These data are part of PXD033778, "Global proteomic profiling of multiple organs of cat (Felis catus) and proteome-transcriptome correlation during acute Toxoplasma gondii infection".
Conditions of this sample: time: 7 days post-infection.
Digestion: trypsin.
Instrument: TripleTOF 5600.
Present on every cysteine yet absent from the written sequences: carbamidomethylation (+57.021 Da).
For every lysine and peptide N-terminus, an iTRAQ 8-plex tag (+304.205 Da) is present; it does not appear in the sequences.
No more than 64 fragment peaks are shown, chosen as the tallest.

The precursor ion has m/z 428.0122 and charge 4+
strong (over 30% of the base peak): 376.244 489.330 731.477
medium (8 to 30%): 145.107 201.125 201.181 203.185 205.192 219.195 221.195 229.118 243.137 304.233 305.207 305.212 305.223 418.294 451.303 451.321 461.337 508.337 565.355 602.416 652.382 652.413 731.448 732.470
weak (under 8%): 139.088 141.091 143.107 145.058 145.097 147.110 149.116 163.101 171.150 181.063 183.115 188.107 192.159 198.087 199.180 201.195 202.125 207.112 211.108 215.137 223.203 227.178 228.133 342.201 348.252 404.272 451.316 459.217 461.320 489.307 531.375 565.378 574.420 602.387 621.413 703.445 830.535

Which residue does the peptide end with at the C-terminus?
K, lysine.

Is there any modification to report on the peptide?
No modification to report.

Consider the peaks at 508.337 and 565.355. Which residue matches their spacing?
Peak-to-peak difference 57.018; matches glycine (G), residue mass 57.021.

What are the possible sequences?
ALLEVVQSGGK (prob. 0.99)

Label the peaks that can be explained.
mz,ion
305.212,whole tag
342.201,LEV internal
348.252,a1
376.244,b1
451.316,y1
461.337,a2
489.330,b2
508.337,y2
565.355,y3
574.420,a3
602.416,b3
652.382,y4
731.448,b4
830.535,b5